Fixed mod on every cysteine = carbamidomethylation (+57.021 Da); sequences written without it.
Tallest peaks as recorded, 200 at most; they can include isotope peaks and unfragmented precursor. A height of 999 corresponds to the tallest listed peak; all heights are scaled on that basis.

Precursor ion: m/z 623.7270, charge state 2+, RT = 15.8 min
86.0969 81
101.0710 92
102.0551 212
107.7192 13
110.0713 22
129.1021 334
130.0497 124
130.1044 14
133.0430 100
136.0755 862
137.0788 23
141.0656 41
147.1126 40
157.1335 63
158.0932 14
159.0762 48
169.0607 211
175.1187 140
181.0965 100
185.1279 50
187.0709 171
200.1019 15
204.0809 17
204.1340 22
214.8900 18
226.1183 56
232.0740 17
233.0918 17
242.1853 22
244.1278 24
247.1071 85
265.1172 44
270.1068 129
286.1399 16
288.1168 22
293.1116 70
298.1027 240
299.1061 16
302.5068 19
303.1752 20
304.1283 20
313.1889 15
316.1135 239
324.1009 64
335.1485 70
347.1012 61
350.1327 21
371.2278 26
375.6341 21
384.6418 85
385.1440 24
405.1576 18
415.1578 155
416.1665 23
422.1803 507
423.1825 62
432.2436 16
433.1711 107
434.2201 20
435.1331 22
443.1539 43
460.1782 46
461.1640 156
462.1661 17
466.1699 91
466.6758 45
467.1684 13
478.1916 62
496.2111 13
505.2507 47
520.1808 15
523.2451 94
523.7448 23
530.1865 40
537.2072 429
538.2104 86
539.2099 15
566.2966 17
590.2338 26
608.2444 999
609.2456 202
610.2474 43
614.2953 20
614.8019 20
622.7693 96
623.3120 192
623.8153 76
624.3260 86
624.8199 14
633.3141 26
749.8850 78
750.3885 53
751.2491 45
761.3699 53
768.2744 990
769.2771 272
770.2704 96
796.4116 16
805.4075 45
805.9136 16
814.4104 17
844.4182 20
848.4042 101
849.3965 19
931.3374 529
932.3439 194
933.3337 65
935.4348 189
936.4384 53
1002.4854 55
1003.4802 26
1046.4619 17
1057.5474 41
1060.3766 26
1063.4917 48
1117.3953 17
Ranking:
1) EGEYCADSCR	99%
Modifications: only the fixed ones
Calculated monoisotopic mass: 1245.4390 Da
Bonds covered: 9 of 9
Observed mass: 1245.439 Da
Residues the ladder does not order: none
Marked peaks:
ion	m/z
a1	102.0551
imm. C(cam)	133.0430
imm. Y	136.0755
imm. Y 13C	137.0788
y1-NH3	158.0932
a2	159.0762
b2-H2O	169.0607
y1	175.1187
b2	187.0709
CA-CO internal	204.0809
CA internal	232.0740
EY-CO internal	265.1172
a3	288.1168
EY internal	293.1116
b3-H2O	298.1027
b3-H2O 13C	299.1061
b3	316.1135
YC internal	324.1009
y2	335.1485
CAD internal	347.1012
GEY internal	350.1327
y6-H2O^2	375.6341
y6^2	384.6418
y6^2 13C	385.1440
y3-NH3	405.1576
y3	422.1803
y3 13C	423.1825
b4-H2O	461.1640
b4-H2O 13C	462.1661
y7^2	466.1699
y7^2 13C	466.6758
y4-NH3	520.1808
y4	537.2072
y4 13C	538.2104
y4 13C2	539.2099
y5-H2O	590.2338
y5	608.2444
y5 13C	609.2456
y5 13C2	610.2474
y6-NH3	751.2491
y6	768.2744
y6 13C	769.2771
y7	931.3374
y7 13C	932.3439
y8	1060.3766
y9	1117.3953

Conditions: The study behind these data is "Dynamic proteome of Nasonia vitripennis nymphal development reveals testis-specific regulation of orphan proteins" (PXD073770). Sample origin: Nasonia vitripennis. The peptides come from proteins digested with trypsin. Spectra were acquired on Q Exactive HF.